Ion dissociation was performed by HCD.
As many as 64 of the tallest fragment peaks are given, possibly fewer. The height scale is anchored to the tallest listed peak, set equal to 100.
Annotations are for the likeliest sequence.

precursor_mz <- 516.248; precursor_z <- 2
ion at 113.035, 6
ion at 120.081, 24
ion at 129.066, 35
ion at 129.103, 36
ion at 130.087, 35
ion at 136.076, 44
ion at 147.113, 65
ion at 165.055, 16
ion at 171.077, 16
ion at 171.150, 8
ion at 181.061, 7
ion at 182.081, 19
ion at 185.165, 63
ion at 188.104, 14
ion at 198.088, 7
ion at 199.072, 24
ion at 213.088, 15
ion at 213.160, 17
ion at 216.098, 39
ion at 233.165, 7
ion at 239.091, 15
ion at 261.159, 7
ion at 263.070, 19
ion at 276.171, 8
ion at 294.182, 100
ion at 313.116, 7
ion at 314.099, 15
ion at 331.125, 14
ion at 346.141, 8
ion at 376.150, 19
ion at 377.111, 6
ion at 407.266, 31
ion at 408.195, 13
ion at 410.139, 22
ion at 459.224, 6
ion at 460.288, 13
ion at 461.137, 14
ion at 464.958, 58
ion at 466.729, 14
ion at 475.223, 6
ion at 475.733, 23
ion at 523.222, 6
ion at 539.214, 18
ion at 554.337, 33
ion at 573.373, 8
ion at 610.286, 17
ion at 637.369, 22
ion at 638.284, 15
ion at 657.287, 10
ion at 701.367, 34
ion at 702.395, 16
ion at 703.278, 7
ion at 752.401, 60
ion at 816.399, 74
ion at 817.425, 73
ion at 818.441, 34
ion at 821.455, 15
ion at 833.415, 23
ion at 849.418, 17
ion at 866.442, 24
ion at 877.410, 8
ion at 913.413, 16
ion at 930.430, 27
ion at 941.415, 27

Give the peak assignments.
294.182 y2, 816.399 y6, 147.113 y1, 752.401 y6-64, 216.098 b2, 129.103 y1-18, 130.087 y1-17, 701.367 y5, 554.337 y4, 407.266 y3, 930.430 y7, 866.442 y7-64, 199.072 b2-17, 120.081 immonium F, 637.369 y5-64, 410.139 DM(ox)F internal, 913.413 y7-17, 314.099 b3-17, 331.125 b3, 461.137 b4-17, 188.104 a2, 408.195 M(ox)FL internal, 276.171 y2-18, 198.088 b2-18, 313.116 b3-18, 377.111 NDM(ox) internal, 523.222 DM(ox)FL internal

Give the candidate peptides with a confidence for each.
TNDM(ox)FLFK - secure, 99%

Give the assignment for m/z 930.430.
The peak at m/z 930.430 is assigned to y7, which represents the last 7 residues (NDMFLFK), charge 1+.

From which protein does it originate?
Cystatin-F (CST7, O76096), residues 64 to 71.